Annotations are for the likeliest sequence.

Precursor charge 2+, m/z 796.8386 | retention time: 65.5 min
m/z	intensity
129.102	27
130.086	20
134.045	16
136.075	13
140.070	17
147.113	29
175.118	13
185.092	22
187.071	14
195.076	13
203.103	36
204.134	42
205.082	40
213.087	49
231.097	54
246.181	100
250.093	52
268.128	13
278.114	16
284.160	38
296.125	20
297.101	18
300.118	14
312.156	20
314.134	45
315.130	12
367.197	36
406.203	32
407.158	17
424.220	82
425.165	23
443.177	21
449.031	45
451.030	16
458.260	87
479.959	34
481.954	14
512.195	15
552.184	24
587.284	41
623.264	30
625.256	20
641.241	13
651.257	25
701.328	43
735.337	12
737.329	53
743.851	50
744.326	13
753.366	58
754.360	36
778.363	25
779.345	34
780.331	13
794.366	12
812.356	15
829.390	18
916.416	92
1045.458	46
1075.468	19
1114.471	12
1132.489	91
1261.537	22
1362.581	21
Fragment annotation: no ion series assigned
Best hit: unknown

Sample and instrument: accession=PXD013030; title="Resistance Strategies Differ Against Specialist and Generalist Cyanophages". Experimental condition: organism: Synechococcus; treatment: cyanophage infection. Peptides were produced with trypsin as the protease. Instrument and fragmentation method: Q Exactive, HCD.